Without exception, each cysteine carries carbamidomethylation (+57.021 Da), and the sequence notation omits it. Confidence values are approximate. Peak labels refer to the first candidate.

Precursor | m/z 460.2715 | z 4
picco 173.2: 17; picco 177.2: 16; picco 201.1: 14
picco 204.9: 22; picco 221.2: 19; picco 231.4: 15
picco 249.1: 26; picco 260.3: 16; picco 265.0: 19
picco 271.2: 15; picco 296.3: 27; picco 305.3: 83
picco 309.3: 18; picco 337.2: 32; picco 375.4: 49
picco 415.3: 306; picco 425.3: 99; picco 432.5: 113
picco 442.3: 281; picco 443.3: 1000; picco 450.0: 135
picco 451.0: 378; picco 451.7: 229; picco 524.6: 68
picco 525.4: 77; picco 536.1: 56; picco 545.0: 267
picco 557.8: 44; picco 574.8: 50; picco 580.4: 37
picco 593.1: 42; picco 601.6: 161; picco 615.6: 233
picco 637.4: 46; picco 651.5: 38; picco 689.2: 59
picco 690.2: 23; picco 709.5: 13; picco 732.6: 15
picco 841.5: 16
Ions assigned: y3 375.4 | y5(2+) 305.3 | y9(2+) 545.0 | y10(2+) 601.6 | b5 524.6 | b6 637.4 | b8(2+) 432.5 | b11(2+) 615.6 | b12(2+) 689.2 | y9-H2O(2+) 536.1
Assignment: VEHASILLRPIFSSIR (confidence 0.99)
Formula: C84H140N24O22
Share of listed intensity explained: 27%
Cleavages seen: 7 of 15
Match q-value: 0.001
Neutral mass: 1837.057 Da
Order not fixed by the main ion series: V1-S5, R9-I11, S14-R16

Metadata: The biological source of the sample is Arabidopsis thaliana. Digestion: trypsin. Source instrument: LTQ Orbitrap Velos. MS2 resolution: low (0.5 m/z tolerance).